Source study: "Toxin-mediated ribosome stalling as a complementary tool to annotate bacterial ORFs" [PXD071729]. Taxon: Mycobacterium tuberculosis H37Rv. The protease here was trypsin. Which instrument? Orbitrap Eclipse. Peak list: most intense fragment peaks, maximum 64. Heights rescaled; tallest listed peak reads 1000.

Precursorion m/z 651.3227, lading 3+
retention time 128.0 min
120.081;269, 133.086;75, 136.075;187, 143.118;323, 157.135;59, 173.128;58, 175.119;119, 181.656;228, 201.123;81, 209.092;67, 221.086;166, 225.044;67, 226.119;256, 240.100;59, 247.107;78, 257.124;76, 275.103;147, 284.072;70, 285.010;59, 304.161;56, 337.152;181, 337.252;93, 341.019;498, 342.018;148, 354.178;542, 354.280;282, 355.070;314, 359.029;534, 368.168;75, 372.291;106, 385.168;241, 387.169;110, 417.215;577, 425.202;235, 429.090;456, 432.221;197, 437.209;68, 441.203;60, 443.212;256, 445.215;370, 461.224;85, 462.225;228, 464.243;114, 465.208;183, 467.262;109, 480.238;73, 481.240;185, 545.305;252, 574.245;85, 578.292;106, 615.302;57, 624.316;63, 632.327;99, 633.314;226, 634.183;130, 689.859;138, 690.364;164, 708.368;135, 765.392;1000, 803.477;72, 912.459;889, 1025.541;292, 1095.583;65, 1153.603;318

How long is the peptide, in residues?
Number of residues: 16.

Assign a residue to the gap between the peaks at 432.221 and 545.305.
A gap of 113.084 fits leucine or isoleucine (L/I), residue mass 113.084.

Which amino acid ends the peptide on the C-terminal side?
Arginine, written R.

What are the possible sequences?
#1 [Gln->pyro-Glu]-QYGIEPQQLFGYLQER (near certain, 99%)

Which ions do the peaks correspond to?
175.119	y1+
304.161	y2+
432.221	y3+
545.305	y4+
708.368	y5+
765.392	y6+
912.459	y7+
1025.541	y8+
1153.603	y9+
689.859	y11++
275.103	b2+
574.245	b5+
690.364	y5-H2O+
632.327	y10-H2O++
247.107	a2+
354.178	int PQQ
467.262	int PQQL
120.081	immonium F
136.075	immonium Y

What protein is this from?
Trigger factor (tig, P9WG55), residues 383 to 398.

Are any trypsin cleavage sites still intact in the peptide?
None were missed.

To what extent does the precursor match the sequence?
The expected m/z is 651.3231, making the error -0.7 ppm.